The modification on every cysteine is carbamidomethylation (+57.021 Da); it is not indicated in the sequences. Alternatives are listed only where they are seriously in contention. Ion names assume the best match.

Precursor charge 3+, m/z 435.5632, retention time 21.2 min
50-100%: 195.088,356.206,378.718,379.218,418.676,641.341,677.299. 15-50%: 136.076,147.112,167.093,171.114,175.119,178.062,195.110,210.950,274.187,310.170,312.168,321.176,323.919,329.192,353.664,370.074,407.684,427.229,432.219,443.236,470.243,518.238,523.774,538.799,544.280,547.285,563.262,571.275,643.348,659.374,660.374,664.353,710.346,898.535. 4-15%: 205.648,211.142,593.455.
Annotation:
y1+: 175.119
y3+: 329.192
y4+: 443.236
y5+: 544.280
y6+: 641.341
y6++: 321.176
b3+: 356.206
b6+: 664.353
y3-NH3+: 312.168
Plausible peptides:
#1 ARQPPNPTNPGR (confidence 99%)
Chemical formula: C54H89N21O17 | Precursor mass error: -5.2 ppm | Order taken from the database: A1-Q3, P4-N6, P10-G11

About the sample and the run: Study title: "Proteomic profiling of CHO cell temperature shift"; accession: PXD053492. This one is from Cricetulus griseus. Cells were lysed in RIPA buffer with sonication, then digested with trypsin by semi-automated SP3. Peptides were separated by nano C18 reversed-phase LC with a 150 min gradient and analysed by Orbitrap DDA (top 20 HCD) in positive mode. Sample details: strain: CHO-K1 (monoclonal antibody producing); material: cells; medium: SFM-II; treatment: temperature shift to 31 °C. Proteolysis was carried out with trypsin. Precursors were fragmented using HCD; instrument: Orbitrap Eclipse.